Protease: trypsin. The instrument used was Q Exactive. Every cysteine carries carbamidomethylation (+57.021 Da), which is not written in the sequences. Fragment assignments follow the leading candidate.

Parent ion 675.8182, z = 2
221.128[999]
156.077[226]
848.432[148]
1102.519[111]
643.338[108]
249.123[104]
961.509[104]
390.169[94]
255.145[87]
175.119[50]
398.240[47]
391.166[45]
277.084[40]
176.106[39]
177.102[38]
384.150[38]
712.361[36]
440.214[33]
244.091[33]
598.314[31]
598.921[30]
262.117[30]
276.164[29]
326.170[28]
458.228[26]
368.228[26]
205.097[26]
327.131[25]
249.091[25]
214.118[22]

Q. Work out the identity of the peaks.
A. 156.077 is y1 | 177.102 is int(FG-CO) | 205.097 is int(FG) | 221.128 is a2 | 244.091 is int(NE) | 249.123 is b2 | 255.145 is y2 | 262.117 is int(FN) | 368.228 is y3 | 598.314 is y5 | 712.361 is y6 | 1102.519 is y10

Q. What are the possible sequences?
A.
* TFGGEFNETLVH (near certain)

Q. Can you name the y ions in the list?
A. y1, y2, y3, y5, y6 and y10.

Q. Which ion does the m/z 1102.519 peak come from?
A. m/z 1102.519, ion y10, the last 10 residues (GGEFNETLVH), charge 1+.

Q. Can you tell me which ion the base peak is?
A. m/z: 221.128 | Ion: a2 | Description: the first 2 residues (TF), charge 1+, minus CO